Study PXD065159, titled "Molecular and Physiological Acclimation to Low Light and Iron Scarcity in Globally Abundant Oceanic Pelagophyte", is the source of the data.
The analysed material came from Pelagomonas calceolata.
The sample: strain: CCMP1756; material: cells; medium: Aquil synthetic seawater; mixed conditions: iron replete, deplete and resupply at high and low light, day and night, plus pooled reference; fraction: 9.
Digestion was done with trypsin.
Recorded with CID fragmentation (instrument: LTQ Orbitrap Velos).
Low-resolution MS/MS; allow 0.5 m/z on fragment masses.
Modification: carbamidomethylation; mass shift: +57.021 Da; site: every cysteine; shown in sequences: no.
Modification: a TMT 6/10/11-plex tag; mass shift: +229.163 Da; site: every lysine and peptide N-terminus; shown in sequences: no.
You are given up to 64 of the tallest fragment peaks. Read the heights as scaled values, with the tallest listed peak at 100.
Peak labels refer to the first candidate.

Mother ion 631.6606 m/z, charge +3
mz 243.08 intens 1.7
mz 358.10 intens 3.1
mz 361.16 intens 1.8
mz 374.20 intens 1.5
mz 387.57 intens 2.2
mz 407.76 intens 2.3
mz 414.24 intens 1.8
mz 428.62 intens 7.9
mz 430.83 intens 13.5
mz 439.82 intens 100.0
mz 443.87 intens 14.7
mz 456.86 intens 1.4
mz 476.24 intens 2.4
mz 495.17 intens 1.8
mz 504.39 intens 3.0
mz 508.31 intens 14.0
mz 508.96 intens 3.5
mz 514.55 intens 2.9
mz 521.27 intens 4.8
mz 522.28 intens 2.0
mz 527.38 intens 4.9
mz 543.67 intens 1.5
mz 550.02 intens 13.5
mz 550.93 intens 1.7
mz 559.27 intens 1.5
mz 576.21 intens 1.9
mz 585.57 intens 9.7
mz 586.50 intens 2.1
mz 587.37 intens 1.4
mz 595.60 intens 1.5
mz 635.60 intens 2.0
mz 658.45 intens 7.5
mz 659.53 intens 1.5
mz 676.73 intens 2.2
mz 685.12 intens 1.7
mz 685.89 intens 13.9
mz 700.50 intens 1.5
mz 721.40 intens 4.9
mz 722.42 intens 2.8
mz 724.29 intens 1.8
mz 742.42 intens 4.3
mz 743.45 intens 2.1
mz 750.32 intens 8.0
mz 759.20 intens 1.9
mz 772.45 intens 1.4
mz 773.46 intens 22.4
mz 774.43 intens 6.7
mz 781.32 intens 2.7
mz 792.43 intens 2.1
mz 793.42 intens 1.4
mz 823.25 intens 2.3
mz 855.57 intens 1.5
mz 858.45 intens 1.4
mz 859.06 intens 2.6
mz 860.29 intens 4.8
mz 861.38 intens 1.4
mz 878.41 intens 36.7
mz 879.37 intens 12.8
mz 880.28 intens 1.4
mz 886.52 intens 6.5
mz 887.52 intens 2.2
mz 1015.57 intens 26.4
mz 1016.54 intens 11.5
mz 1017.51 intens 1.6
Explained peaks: 476.24 y4; 781.32 y7; 878.41 y8; 439.82 y8++; 504.39 y9++; 527.38 b3; 658.45 b4; 773.46 b5; 886.52 b6; 443.87 b6++; 1015.57 b7; 508.31 b7++; 585.57 b9++; 430.83 y8-H2O++; 659.53 b4 isotope; 774.43 b5 isotope; 879.37 y8 isotope; 887.52 b6 isotope; 1016.54 b7 isotope
ID: AILMDLEPGTM(ox)DSVR, 99%
Modified residues: oxidation on M11
Explained intensity: 69%
Bond coverage: 8 of 14
Precursor neutral mass: 1891.960 Da